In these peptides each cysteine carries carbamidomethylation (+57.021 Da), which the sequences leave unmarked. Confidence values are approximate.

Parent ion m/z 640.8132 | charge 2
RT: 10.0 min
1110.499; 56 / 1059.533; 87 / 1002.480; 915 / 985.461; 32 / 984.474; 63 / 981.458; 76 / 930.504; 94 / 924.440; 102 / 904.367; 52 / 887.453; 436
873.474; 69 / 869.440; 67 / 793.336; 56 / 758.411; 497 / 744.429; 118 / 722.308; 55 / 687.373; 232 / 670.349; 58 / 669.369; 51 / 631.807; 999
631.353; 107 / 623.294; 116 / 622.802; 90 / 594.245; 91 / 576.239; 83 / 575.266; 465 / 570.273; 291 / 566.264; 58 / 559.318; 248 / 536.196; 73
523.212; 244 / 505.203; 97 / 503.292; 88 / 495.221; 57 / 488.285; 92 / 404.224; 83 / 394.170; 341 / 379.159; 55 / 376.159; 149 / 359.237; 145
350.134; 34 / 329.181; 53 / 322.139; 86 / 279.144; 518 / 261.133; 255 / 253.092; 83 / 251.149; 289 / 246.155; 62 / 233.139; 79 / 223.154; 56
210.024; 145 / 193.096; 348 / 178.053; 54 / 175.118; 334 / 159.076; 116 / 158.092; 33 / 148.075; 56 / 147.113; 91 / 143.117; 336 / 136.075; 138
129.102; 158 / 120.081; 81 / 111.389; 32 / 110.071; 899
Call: [Formyl]-IHDEAQAELAR
Match confidence: 85%
Other possibilities: something else, 15%
PTMs: formylation on the N-terminus
Elemental formula: C53H85N17O20
Mass error: -3.0 ppm
Share of listed intensity explained: 68%
Bond coverage: 10 of 10
Source protein: Major vault protein alpha (mvpA, P34118)
Species: Dictyostelium discoideum
Neutral mass: 1279.612 Da
Fragment matches:
175.118 y1 +R
246.155 y2 +A
359.237 y3 +L
488.285 y4 +E
559.318 y5 +A
687.373 y6 +Q
758.411 y7 +A
887.453 y8 +E
1002.480 y9 +D
570.273 y10^2+ +H
279.144 b2 +[Formyl]-IH
394.170 b3 +D
523.212 b4 +E
594.245 b5 +A
722.308 b6 +Q
793.336 b7 +A
158.092 y1-17
669.369 y6-18
670.349 y6-17
869.440 y8-18
984.474 y9-18
985.461 y9-17
261.133 b2-18
376.159 b3-18
505.203 b4-18
576.239 b5-18
904.367 b8-18
251.149 a2
495.221 a4
631.807 precursor-18^2+
253.092 int HD
110.071 imm(H)

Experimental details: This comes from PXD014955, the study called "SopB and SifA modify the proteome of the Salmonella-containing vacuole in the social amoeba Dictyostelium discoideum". The study's record names Dictyostelium discoideum and Salmonella enterica subsp. enterica serovar Typhimurium str. 14028S. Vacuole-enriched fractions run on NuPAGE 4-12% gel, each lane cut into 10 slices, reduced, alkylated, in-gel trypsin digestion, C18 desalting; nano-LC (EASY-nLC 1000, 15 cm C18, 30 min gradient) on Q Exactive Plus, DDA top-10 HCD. Recorded for this sample: fraction: gel slice 5. The protease here was trypsin. Fragmentation = HCD.